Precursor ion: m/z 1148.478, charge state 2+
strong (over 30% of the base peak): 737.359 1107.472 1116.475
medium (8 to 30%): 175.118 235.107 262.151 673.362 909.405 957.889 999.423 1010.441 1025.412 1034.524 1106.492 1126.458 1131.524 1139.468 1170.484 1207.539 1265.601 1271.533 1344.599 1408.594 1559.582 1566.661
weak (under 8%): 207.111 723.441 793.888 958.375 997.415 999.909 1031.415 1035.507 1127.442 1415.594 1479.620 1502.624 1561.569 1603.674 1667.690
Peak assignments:
175.12	y1 +R
262.15	y2 +S
737.36	y7
909.41	y9 +GD
1170.48	y11 +C(cam)T
1271.53	y12 +T
1408.59	y13 +H
1479.62	y14 +A
1566.66	y15 +S
957.89	y18++ +SC(cam)T
1031.42	y19++ +F
235.11	b2 +AY
1025.41	b9
1126.46	b10 +T
1559.58	b14
673.36	y7-CH4SO
1106.49	y11-CH4SO
1207.54	y12-CH4SO
1344.60	y13-CH4SO
999.42	y19-CH4SO++
207.11	a2
997.42	a9
1116.48	p-CH4SO++
1139.47	p-H2O++
Rank 1: AYFSC(cam)TSAHTC(cam)TGDGTAM(ox)VSR
Estimated confidence: 0.99
PTMs: carbamidomethylation on C5, carbamidomethylation on C11 and oxidation on M18
Molecular formula: C92H142N28O35S3
Theoretical neutral mass: 2294.9355 Da
Matched intensity: 75%
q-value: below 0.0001
Organism: Nasonia vitripennis
Neutral mass: 2294.941 Da

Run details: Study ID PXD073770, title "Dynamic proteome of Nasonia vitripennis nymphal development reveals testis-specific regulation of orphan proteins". This one is from Nasonia vitripennis. The digest was prepared with trypsin. Recorded on Q Exactive HF.